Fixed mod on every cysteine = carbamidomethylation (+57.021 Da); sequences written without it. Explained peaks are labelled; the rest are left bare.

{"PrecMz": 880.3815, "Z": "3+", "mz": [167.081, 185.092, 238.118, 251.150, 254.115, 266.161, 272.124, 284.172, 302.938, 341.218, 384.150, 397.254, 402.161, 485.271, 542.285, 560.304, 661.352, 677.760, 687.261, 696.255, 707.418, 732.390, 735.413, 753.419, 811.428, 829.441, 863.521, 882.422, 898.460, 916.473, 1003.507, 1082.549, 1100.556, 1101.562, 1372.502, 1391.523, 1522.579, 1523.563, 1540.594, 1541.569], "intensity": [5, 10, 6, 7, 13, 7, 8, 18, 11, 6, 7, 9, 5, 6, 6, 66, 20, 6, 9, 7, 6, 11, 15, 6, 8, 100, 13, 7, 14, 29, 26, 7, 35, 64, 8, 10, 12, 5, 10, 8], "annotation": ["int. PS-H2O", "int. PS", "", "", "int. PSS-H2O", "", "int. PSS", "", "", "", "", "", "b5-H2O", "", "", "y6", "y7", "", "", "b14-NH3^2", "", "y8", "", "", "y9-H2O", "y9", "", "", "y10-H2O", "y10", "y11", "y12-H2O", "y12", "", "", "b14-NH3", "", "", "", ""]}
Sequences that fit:
* SSSSASQSNHSCTSMPSSPATPASGTK (confidence 90%)
Chemical formula: C102H167N33O45S2; Monoisotopic mass: 2638.1235 Da; Share of listed intensity explained: 60%; Backbone bonds with an ion: 7 of 26; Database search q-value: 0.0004; Precursor neutral mass: 2638.123 Da; Order taken from the database: S1-M15, P22-K27

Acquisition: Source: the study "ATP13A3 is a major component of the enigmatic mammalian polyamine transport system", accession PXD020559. Sample origin: Cricetulus griseus. The sample: strain: CHO cells; material: cells; extract: membrane fraction. The proteins underwent trypsin digestion. MS/MS acquired on Q Exactive HF. Peaks come from MaxQuant's processed lists, in which most multiply charged fragments are given as 1+.